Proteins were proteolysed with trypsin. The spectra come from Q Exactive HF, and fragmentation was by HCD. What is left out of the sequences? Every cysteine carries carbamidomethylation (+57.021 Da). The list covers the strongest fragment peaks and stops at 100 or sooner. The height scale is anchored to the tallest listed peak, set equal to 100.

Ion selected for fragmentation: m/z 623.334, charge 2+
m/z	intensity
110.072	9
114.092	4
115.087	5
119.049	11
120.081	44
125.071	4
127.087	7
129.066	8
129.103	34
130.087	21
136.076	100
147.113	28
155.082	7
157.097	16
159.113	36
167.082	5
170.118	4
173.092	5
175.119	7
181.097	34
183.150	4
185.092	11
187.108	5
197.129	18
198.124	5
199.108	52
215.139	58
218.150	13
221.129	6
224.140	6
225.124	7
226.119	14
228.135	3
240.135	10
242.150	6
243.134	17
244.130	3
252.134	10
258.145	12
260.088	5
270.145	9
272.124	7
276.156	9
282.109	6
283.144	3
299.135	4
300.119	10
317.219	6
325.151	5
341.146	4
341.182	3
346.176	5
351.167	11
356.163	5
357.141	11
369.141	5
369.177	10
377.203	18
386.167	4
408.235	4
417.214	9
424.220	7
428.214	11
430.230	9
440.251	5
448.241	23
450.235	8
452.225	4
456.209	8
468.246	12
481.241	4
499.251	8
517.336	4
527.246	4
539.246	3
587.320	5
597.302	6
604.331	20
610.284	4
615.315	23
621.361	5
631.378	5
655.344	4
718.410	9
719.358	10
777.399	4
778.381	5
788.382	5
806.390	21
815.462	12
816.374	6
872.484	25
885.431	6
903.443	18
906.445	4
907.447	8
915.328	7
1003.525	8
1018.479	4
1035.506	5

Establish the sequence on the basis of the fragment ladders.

With m/z 623.334 and charge 2+, the precursor has a neutral mass of 1244.653 Da.

Start at 19.018 (water plus a proton) and follow the y series from the C-terminus:
y1 147.113: +128.095 = K
y2 218.150: +71.037 = A
y3 317.219: +99.069 = V
y5 517.336: +200.117 = possibly L/I + S, or T + V (order not shown)
y6 631.378: +114.042 = N
y7 718.410: +87.032 = S
y8 815.462: +97.052 = P
y9 872.484: +57.022 = G
y10 1003.525: +131.041 = M
The last y ion falls 242.14 short of MH+, which corresponds to possibly E + L/I, or K + N (order not shown)

Together the steps give [242.14 Da]MGPSN[200.117 Da]VAK, with each open stretch written as its mass.

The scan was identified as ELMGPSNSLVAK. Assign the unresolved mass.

242.14 Da is EL, whose residues add up to 242.127.
200.117 Da is SL, whose residues add up to 200.116.
The peptide's calculated mass is 1244.643 Da.

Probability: 99%
Peak identities:
147.113,y1 +K
218.150,y2 +A
317.219,y3 +V
517.336,y5 +SL
631.378,y6 +N
718.410,y7 +S
815.462,y8 +P
408.235,y8^2
872.484,y9 +G
1003.525,y10 +M
243.134,b2 +EL
129.103,y1-H2O
130.087,y1-NH3
225.124,b2-H2O
356.163,b3-H2O
215.139,a2
346.176,a3
299.135,PSN internal
386.167,PSNS internal
499.251,PSNSL internal